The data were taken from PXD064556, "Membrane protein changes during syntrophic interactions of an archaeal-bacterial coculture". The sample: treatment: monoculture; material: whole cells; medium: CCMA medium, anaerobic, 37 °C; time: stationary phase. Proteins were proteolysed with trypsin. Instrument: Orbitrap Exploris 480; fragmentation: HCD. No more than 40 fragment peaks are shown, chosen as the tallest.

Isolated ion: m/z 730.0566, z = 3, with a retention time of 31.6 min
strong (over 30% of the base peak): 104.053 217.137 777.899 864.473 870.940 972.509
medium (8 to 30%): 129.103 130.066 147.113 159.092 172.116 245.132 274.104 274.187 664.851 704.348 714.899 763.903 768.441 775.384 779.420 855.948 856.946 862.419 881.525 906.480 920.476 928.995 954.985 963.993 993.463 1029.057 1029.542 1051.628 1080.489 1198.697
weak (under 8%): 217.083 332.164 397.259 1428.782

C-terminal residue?
Lysine, i.e. K.

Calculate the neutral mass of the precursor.
With 1.00728 as the proton mass, (m/z − 1.00728) × 3 = 2187.148 Da.

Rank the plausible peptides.
- MLSEGIETEFGILNKEHIK: fairly high

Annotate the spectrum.
147.113 (y1) | 397.259 (y3) | 768.441 (y6) | 881.525 (y7) | 1051.628 (y9) | 1198.697 (y10) | 1428.782 (y12) | 714.899 (y12(2+)) | 779.420 (y13(2+)) | 864.473 (y15(2+)) | 928.995 (y16(2+)) | 972.509 (y17(2+)) | 1029.057 (y18(2+)) | 245.132 (b2) | 332.164 (b3) | 129.103 (y1-H2O) | 920.476 (y16-NH3(2+)) | 963.993 (y17-NH3(2+)) | 217.137 (a2) | 217.083 (int(SE)) | 274.104 (int(SEG)) | 104.053 (imm(M))
Likely also present: GSSGSTRPLRTEVPEWVSMSAEDIEAK, charge 4, m/z 730.61; its peaks: 704.348 (y6) | 775.384 (y7) | 862.419 (y8) | 993.463 (y9) | 1080.489 (y10)